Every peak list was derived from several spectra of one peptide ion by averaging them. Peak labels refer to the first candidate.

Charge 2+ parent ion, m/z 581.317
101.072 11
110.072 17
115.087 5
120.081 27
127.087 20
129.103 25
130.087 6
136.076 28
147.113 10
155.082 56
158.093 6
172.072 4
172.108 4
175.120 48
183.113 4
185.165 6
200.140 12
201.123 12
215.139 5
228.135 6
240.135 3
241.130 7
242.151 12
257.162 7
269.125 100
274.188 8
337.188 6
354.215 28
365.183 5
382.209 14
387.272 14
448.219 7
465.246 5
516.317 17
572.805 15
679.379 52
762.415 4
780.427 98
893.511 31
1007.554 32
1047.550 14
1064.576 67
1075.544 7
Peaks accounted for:
a2: 127.087
immonium Y: 136.076
b2: 155.082
y1-NH3: 158.093
int(GN): 172.072
y1: 175.120
int(NL-CO): 200.140
int(LT): 215.139
int(NL): 228.135
a3: 241.130
y2-NH3: 257.162
b3: 269.125
y2: 274.188
a4: 354.215
b4-NH3: 365.183
b4: 382.209
y3: 387.272
b5-H2O: 465.246
y4: 516.317
precursor-NH3(2+): 572.805
y5: 679.379
y6-H2O: 762.415
y6: 780.427
y7: 893.511
y8: 1007.554
y9-NH3: 1047.550
y9: 1064.576
Ranking:
1. PGNLTYEIVR | near certain, 99%
Monoisotopic mass: 1160.6190 Da; Matched intensity: 81%; Source protein: L-threonine dehydratase catabolic TdcB (tdcB, P0AGF6); Location: 243-252; Species: Escherichia coli; Order not fixed by the main ion series: none

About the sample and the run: Species: Escherichia coli. Fragmentation was carried out by HCD.